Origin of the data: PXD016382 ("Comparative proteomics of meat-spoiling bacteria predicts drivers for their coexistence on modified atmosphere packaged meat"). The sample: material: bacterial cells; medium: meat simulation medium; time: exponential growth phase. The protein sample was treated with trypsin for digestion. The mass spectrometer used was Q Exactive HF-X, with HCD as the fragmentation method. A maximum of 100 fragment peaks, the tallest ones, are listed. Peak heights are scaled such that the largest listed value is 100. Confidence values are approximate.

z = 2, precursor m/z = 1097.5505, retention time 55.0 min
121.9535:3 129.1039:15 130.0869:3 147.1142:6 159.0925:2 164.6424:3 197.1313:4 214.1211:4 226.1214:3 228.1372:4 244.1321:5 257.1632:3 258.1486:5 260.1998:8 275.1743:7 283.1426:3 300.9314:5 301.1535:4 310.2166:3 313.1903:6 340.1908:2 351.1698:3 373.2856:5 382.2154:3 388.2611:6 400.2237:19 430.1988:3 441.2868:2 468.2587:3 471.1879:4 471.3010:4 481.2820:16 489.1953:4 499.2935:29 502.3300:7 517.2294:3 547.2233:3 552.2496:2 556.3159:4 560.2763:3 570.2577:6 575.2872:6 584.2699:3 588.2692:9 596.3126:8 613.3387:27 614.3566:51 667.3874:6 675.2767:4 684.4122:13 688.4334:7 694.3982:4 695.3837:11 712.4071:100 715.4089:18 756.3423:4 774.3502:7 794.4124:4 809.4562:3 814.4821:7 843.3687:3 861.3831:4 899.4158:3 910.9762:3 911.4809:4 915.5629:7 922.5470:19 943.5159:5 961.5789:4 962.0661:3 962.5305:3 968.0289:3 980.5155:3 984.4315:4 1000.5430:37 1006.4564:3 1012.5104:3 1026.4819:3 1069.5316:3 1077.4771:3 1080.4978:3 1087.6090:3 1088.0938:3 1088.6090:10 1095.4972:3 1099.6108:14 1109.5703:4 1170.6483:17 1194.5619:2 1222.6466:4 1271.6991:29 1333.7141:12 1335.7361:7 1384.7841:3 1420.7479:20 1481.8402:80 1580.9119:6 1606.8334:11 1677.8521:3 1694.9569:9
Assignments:
ion	m/z
y1 +K	147.1142
y2 +Q	275.1743
y3 +I	388.2611
y5 +PE	614.3566
y6 +T	715.4089
y7 +V	814.4821
y8 +E	943.5159
y9 +G	1000.5430
y10 +V	1099.6108
y11 +A	1170.6483
y12 +Y	1333.7141
y13 +S	1420.7479
y14 +W	1606.8334
y15 +A	1677.8521
b3 +GAV	228.1372
b5 +SD	430.1988
b6 +S	517.2294
b7 +A	588.2692
b8 +W	774.3502
b9 +S	861.3831
b11 +YA	1095.4972
b12 +V	1194.5619
y1-18	129.1039
y1-17	130.0869
y2-18	257.1632
y2-17	258.1486
y4-18	499.2935
b7-18	570.2577
b8-18	756.3423
b9-18	843.3687
b11-18	1077.4771
a7	560.2763
int PEI	340.1908
Imm-W	159.0925
Best hit: GAVSDSAWSYAVGEVTPEIQK - 0.99
Elemental formula: C97H148N24O34
Calculated mass: 2193.0590 Da
Precursor mass error: +12.5 ppm
Backbone bonds with an ion: 16 of 20
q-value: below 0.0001
Measured neutral mass: 2193.086 Da
Order taken from the database: G1-V3, S4-D5, P17-E18
Probable co-eluting peptide: VGDKVNVPLPSGDNISVEILK [z=2] - y2 260.1998, y3 373.2856, b4 400.2237, y4 502.3300, b6 613.3387, y6 688.4334, b7 712.4071, b8 809.4562, y8 915.5629, b9 922.5470, y10 1087.6090, y12 1271.6991, y13 1384.7841, y14 1481.8402, y15 1580.9119, y16 1694.9569